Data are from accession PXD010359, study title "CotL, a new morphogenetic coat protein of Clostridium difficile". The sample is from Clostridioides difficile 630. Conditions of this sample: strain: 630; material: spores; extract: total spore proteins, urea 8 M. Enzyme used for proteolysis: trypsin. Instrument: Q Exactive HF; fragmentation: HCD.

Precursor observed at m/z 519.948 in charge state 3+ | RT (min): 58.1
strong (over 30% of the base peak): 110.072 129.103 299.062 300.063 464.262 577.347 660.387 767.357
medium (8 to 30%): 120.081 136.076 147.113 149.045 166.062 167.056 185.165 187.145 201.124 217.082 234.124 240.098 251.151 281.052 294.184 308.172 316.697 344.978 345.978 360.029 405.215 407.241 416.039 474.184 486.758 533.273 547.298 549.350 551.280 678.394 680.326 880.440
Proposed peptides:
  IHGVGITLSEEQFK (99%)
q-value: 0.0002; Organism: Clostridioides difficile; Residues whose order the peaks leave open: I1-H2, E11-Q12
Identified fragments:
  147.113 y1
  294.184 y2
  551.280 y4
  680.326 y5
  767.357 y6
  880.440 y7
  251.151 b2
  308.172 b3
  407.241 b4
  464.262 b5
  577.347 b6
  678.394 b7
  129.103 y1-H2O
  405.215 y3-NH3
  533.273 y4-H2O
  660.387 b7-H2O
  549.350 a6
  201.124 int(LS)
  217.082 int(SE)
  474.184 int(SEEQ)
  110.072 immonium H
  120.081 immonium F